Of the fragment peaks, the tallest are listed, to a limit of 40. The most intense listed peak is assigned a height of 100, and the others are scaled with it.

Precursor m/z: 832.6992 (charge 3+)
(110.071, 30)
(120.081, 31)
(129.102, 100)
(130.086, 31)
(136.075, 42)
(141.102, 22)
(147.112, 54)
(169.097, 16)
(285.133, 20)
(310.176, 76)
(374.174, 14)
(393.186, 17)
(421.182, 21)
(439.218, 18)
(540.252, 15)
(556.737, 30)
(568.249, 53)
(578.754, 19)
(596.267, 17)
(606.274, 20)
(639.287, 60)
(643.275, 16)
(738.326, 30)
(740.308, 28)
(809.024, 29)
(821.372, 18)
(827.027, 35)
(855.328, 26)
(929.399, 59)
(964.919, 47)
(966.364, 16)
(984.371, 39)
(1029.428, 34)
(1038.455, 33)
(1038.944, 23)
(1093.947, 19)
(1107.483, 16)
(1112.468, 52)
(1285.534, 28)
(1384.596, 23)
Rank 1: APDHFAPTFGDEVKEDGEDEYK (prob. 99%)
Intensity explained: 92%; Backbone bonds with an ion: 14 of 21; From protein: Clathrin light chain (AXG93_3661s1410, A0A176VMV7); Taxon: Marchantia polymorpha; Neutral mass: 2495.076 Da
Ion assignments:
(110.071, 30) immonium H
(120.081, 31) immonium F
(129.102, 100) y_1-H2O
(130.086, 31) y_1-NH3
(136.075, 42) immonium Y
(141.102, 22) a_2
(147.112, 54) y_1
(169.097, 16) b_2
(285.133, 20) internal-HF
(310.176, 76) y_2
(374.174, 14) unknown
(393.186, 17) a_4
(421.182, 21) b_4
(439.218, 18) y_3
(540.252, 15) a_5
(556.737, 30) y_9²⁺
(568.249, 53) b_5
(578.754, 19) b_11²⁺
(596.267, 17) unknown
(606.274, 20) y_10²⁺
(639.287, 60) b_6
(643.275, 16) b_12²⁺
(738.326, 30) y_19³⁺
(740.308, 28) y_6
(809.024, 29) unknown
(821.372, 18) b_15²⁺
(827.027, 35) precursor-NH3³⁺
(855.328, 26) y_7
(929.399, 59) y_16²⁺
(964.919, 47) y_17²⁺
(966.364, 16) y_8-H2O
(984.371, 39) y_8
(1029.428, 34) b_19²⁺
(1038.455, 33) y_18²⁺
(1038.944, 23) unknown
(1093.947, 19) b_20²⁺
(1107.483, 16) unknown
(1112.468, 52) y_9
(1285.534, 28) b_12
(1384.596, 23) b_13

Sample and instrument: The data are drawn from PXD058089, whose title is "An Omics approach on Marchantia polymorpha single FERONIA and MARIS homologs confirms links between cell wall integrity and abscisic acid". The specimen is from Marchantia polymorpha. The sample: run type: fraction series; material: thallus with rhizoids; pooled conditions: Tak-1, Tak-2, Mpfer-1, Mpmri-1; extract: strong cation exchange fractionation; fraction: SCX fraction 7. The proteins had been digested by trypsin. MS2 spectra: HCD, acquired on Q Exactive Plus.